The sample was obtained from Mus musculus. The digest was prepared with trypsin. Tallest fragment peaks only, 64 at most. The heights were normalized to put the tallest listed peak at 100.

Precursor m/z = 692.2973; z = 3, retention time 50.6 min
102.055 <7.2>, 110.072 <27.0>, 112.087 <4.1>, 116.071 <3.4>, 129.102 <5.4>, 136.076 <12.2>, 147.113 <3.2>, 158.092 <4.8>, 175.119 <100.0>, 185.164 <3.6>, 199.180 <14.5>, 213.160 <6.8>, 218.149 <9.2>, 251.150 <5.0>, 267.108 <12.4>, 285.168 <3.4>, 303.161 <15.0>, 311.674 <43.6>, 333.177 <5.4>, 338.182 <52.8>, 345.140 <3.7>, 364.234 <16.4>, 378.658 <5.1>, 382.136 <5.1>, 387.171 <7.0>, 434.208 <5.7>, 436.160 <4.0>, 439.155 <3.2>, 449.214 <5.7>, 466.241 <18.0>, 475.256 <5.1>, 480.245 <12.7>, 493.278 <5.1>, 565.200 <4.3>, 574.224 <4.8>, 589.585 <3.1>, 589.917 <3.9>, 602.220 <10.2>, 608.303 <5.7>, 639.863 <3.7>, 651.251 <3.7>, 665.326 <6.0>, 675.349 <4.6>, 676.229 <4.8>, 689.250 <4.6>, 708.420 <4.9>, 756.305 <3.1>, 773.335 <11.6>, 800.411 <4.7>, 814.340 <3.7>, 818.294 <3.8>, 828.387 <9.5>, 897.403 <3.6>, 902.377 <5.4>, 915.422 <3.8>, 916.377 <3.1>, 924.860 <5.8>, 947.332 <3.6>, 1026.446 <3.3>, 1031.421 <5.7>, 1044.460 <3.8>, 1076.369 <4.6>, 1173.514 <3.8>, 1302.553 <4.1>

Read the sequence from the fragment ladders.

The 3+ precursor at m/z 692.2973 corresponds to a neutral mass of 2073.870 Da.

Starting from water plus a proton (19.018), the y series reads from the C-terminus:
y1 175.119: +156.101 = R
y2 338.182: +163.063 = Y
y3 466.241: +128.059 = Q
y5 773.335: +307.094 = possibly C(+57.02) + F
y6 902.377: +129.042 = E
y7 1031.421: +129.044 = E
Step from the last y ion to MH+: 1043.46 = a gap, left open

We read the b series from the N-terminus, starting from a proton (1.007):
b? 364.234: +363.227 = a gap, left open
b? 493.278: +129.044 = E
b? 608.303: +115.025 = D
b? 665.326: +57.023 = G
b? 828.387: +163.061 = Y
b? 915.422: +87.035 = S
b? 1044.460: +129.038 = E
b? 1173.514: +129.054 = E
b? 1302.553: +129.039 = E

These steps get as far as {363.227}EDGYSEEE{307.094}QYR, leaving the gaps open.

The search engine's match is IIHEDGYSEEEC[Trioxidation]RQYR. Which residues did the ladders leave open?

363.227 = IIH (calculated 363.227)
307.094 = C[Trioxidation]R (calculated 307.095)
The peptide's calculated mass is 2073.870 Da.

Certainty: very likely, 85%
Assignments: 175.119 is y1+ | 338.182 is y2+ | 311.674 is y4++ | 110.072 is immonium H | 466.241 is y3+ | 364.234 is b3+ | 303.161 is y4-NH3++ | 199.180 is a2+ | 267.108 is int HE | 136.076 is immonium Y | 773.335 is y5+ | 828.387 is b7+ | 102.055 is immonium E | 387.171 is y5++ | 665.326 is b6+ | 924.860 is y14++ | 608.303 is b5+ | 1031.421 is y7+ | 449.214 is y3-NH3+ | 902.377 is y6+ | 378.658 is y5-NH3++ | 493.278 is b4+ | 382.136 is int HED | 251.150 is int IH | 158.092 is y1-NH3+ | 565.200 is int EC[Trioxidation]RQ | 1302.553 is b11+ | 112.087 is immonium R-NH3 | 436.160 is int C[Trioxidation]RQ | 915.422 is b8+ | 1173.514 is b10+ | 1044.460 is b9+ | 897.403 is b8-H2O+ | 285.168 is int RQ | 1026.446 is b9-H2O+ | 439.155 is int HEDG | 756.305 is y5-NH3+